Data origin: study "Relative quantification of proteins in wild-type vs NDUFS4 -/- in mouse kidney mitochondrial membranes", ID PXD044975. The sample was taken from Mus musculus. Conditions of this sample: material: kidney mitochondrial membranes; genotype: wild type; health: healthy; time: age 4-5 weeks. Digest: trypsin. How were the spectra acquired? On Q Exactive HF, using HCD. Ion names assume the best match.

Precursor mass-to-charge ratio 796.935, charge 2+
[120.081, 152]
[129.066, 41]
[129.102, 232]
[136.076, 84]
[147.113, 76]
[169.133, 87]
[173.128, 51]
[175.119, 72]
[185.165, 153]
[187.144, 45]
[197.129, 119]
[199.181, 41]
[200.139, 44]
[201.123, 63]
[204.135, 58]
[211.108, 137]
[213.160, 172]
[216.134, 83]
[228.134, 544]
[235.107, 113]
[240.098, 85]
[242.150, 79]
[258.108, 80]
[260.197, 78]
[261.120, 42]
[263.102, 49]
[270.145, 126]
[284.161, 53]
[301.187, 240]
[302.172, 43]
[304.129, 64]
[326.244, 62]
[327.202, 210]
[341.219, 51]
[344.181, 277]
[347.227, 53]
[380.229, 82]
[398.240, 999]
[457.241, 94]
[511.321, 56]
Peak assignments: 147.11 y(1) +K; 204.14 y(2) +G; 301.19 y(3) +P; 398.24 y(4) +P; 511.32 y(5) +L; 228.13 b(2) +VQ; 327.20 b(3) +V; 129.10 y(1)-H2O; 284.16 y(3)-NH3; 380.23 y(4)-H2O; 211.11 b(2)-NH3; 200.14 a(2); 185.17 int. VI-CO; 213.16 int. VI; 240.10 int. EQ-H2O; 258.11 int. EQ; 341.22 int. QVI
Peptide candidates:
* VQVIDEQGNVLPPGK, 99%
Mods: none
Molecular formula: C70H117N19O23
Monoisotopic mass: 1591.8570 Da
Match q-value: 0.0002
Taxon: Mus musculus
Specificity: one end was not made by the enzyme
Order not fixed by the main ion series: V1-Q2, I4-V10